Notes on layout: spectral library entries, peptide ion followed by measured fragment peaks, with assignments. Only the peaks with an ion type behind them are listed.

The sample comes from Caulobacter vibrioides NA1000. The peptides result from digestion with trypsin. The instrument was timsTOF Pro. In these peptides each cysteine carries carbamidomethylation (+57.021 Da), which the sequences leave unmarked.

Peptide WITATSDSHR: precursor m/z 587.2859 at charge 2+
272.175 : 40% = a2, 286.173 : 2% = int ITA,
312.175 : 3% = y2, 383.204 : 4% = b3-H2O,
399.215 : 11% = y3, 401.218 : 9% = b3,
437.705 : 3% = y8++, 583.247 : 2% = y5-H2O,
601.266 : 13% = y5, 685.289 : 3% = y6-NH3,
702.317 : 27% = y6, 773.353 : 45% = y7,
874.403 : 100% = y8, 987.479 : 10% = y9
Confidence: very strong, 99%

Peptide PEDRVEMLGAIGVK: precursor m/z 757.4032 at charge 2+
303.200 : 3% = y3, 416.285 : 2% = y4,
514.248 : 1% = b9++, 544.343 : 1% = y6,
549.766 : 1% = b10++, 1172.685 : 2% = y11,
1211.615 : 1% = b11, 1268.632 : 2% = b12,
1287.719 : 5% = y12, 1513.802 : 100% = prec
Confidence: very strong, 99%